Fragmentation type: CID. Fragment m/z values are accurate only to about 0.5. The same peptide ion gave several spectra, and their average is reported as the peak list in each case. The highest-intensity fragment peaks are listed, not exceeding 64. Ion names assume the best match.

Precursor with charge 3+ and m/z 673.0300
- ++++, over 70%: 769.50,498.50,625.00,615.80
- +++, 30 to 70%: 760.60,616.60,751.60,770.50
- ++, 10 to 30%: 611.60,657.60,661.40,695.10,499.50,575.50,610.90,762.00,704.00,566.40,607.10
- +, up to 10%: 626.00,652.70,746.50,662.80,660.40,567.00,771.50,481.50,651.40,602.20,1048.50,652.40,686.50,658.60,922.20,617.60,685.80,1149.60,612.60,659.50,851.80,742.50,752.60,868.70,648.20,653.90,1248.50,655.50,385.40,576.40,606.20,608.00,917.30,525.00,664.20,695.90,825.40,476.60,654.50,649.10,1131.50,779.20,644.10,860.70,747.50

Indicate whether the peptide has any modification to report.
No reportable modification.

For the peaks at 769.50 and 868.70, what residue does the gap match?
Gap of 99.20 observed, consistent with residue mass 99.07 for valine (V).

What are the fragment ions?
- 498.50: y4
- 499.50: y4 13C
- 525.00: b9^2
- 566.40: b10-18^2
- 575.50: b10^2
- 611.60: y5
- 612.60: y5 13C
- 625.00: b11^2
- 695.10: b13-18^2
- 704.00: b13^2
- 751.60: b14-18^2 or y7-18
- 760.60: b14^2
- 769.50: y7
- 770.50: y7 13C
- 779.20: y14^2
- 860.70: y15^2
- 868.70: y8
- 917.30: y16^2
- 922.20: b17^2
- 1048.50: b9
- 1149.60: b10

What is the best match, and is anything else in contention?
SPIYSHFSETVTGLPIIR
Est. probability: 99%